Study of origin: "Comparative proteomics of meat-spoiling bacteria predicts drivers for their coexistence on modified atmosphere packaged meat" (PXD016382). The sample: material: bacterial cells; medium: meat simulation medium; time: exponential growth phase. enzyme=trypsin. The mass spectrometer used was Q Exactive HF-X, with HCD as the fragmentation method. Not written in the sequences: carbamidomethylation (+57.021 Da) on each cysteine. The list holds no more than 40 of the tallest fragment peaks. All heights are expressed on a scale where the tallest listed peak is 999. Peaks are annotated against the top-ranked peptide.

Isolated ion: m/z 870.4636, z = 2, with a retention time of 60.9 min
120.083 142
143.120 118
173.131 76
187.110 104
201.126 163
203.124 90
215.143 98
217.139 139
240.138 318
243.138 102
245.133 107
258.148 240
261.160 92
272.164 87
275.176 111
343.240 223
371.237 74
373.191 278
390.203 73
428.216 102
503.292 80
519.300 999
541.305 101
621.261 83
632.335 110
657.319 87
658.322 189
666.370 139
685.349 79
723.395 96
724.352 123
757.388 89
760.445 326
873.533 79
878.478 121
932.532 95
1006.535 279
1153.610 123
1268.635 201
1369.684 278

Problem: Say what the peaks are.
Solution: 261.160 [y3]; 390.203 [y4]; 503.292 [y5]; 632.335 [y6]; 878.478 [y8]; 1006.535 [y10]; 1153.610 [y11]; 1268.635 [y12]; 1369.684 [y13]; 685.349 [y13++]; 201.126 [b2]; 258.148 [b3]; 371.237 [b4]; 187.110 [y2-NH3]; 240.138 [b3-H2O]; 173.131 [a2]; 343.240 [a4]; 272.164 [int TGI]; 120.083 [imm F]

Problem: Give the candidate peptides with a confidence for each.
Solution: VTGITN[Deamidated]FGAFVELEGGK
Assignment confidence: 99%
Alternatives: none